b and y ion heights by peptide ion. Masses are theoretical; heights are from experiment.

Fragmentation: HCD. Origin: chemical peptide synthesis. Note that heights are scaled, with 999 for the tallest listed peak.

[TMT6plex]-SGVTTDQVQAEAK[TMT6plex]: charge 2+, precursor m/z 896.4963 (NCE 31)
1475.790(10) y12,
1416.717(20) b12,
1345.680(60) b11,
1319.700(60) y10,
1218.653(70) y9,
1216.637(50) b10,
1145.600(110) b9,
1117.605(80) y8,
1017.541(200) b8,
1002.578(380) y7,
918.473(250) b7,
874.520(280) y6,
790.414(859) b6,
775.451(370) y5,
675.387(160) b5,
647.393(420) y4,
576.355(350) y3,
574.340(340) b4,
473.292(719) b3,
447.313(999) y2,
376.276(729) y1,
374.224(240) b2,
317.202(330) b1

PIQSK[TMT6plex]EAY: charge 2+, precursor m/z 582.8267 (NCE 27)
1067.593(190) y7,
954.509(999) y6,
826.451(569) y5,
739.419(110) y4,
534.300(110) y7++,
492.290(440) b7++,
477.758(120) y6++,
456.771(350) b6++,
392.250(110) b5++,
339.203(250) b3,
211.144(260) b2,
182.081(450) y1

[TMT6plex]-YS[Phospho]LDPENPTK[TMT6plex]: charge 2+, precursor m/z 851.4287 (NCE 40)
1029.541(30) y7,
914.514(539) y6,
817.462(40) y5,
788.343(70) b4,
688.419(300) y4,
574.376(999) y3,
560.232(20) b2,
477.323(140) y2,
393.234(529) b1,
376.276(659) y1

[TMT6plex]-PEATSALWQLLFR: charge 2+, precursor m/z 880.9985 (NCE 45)
1305.731(90) y11,
1133.647(50) y9,
1085.583(110) b8,
1046.615(70) y8,
899.504(729) b7,
862.493(60) y6,
786.419(999) b6,
715.382(559) b5,
676.414(70) y5,
628.350(150) b4,
548.355(80) y4,
527.303(270) b3,
456.266(460) b2,
435.271(100) y3,
322.187(150) y2,
175.119(699) y1

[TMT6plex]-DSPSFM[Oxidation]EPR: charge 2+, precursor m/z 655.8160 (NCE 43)
763.382(140) b5,
616.314(180) b4,
529.282(20) b3,
432.229(210) b2,
401.214(20) y3,
345.197(350) b1,
272.172(999) y2,
175.119(210) y1

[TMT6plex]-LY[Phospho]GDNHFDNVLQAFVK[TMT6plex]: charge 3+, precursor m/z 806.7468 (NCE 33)
1409.799(30) y10,
1271.530(20) b8,
1262.731(90) y9,
1147.704(50) y8,
1033.661(60) y7,
1009.434(80) b6,
972.448(20) b14++,
934.592(460) y6,
898.914(130) b13++,
872.375(140) b5,
863.395(210) b12++,
830.954(20) y12++,
821.508(500) y5,
799.366(330) b11++,
773.933(20) y11++,
758.332(210) b4,
742.824(939) b10++,
693.450(589) y4,
693.290(999) b9++,
636.268(450) b8++,
622.413(490) y3,
586.284(20) b2,
578.755(170) b7++,
505.221(330) b6++,
475.344(330) y2,
376.276(529) y1,
343.254(60) b1